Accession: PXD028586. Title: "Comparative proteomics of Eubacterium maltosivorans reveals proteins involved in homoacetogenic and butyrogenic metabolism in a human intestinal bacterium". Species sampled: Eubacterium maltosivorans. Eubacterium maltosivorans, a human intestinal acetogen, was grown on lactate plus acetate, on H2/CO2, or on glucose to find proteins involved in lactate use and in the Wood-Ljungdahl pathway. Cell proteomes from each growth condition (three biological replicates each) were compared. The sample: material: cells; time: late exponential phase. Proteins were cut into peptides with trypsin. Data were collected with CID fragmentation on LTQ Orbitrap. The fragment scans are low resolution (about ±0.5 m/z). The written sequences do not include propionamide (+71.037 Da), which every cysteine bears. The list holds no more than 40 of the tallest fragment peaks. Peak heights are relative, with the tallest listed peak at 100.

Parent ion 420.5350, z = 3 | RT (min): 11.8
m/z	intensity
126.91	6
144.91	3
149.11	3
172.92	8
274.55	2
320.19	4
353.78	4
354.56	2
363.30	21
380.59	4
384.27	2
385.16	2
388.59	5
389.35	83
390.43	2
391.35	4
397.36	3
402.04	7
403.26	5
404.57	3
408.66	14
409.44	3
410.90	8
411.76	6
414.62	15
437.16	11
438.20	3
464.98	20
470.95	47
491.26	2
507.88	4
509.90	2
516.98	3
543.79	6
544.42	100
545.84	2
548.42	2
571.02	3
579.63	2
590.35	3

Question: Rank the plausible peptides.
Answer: GDFYANTSKEK, confident

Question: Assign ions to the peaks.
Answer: 491.26 -> y4, 353.78 -> y6^2+, 389.35 -> y7^2+, 470.95 -> y8^2+, 544.42 -> y9^2+, 363.30 -> y9^3+, 172.92 -> b2, 320.19 -> b3, 414.62 -> precursor-18^3+

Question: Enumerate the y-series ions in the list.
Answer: y4, y6, y7, y8 and y9.

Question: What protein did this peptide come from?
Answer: XRE family transcriptional regulator (CPZ25_005370, A0A4P9C5X8), residues 173 to 183.

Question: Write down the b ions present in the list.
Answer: b2 and b3.